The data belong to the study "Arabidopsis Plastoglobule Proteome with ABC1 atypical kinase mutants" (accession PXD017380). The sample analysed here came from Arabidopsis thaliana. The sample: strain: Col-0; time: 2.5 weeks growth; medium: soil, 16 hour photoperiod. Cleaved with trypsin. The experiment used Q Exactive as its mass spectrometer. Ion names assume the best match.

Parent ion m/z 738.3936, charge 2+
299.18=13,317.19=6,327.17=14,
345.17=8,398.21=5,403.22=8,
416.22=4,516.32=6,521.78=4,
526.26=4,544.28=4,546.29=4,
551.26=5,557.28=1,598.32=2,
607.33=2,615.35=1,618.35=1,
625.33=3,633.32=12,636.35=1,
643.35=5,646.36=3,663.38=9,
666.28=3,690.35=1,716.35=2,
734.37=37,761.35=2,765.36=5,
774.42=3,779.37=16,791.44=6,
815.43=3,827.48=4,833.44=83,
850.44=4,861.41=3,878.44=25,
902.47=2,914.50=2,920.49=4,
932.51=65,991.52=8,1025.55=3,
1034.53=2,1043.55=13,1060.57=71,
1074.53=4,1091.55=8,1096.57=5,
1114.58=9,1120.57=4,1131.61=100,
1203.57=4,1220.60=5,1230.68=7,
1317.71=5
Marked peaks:
299.18  internal-VAQ
327.17  b4-H2O
398.21  b5-H2O
416.22  b5
521.78  y9-H2O++
526.26  b6-H2O
544.28  b6
546.29  y4
607.33  y11-NH3++
615.35  a7
625.33  b7-H2O
633.32  y5
643.35  b7
716.35  y6-H2O
734.37  y6
815.43  y7-H2O
833.44  y7
914.50  y8-H2O
932.51  y8
1043.55  y9-NH3
1060.57  y9
1114.58  y10-NH3
1131.61  y10
1230.68  y11
1317.71  y12
Best hit: ASSVAQVVTSLQ[+0.9840]ER
Conf.: 95%
Next best: none
Modified residues: deamidation on Q12
Chemical formula: C61H106N18O24
Calculated mass: 1474.7627 Da
Precursor mass error: +6.7 ppm
Explained intensity: 74%
Protein: ATP synthase subunit alpha, chloroplastic (atpA, P56757)
Location: 203-216
Taxon: Arabidopsis thaliana
Order not fixed by the main ion series: A1-S2, L11-R14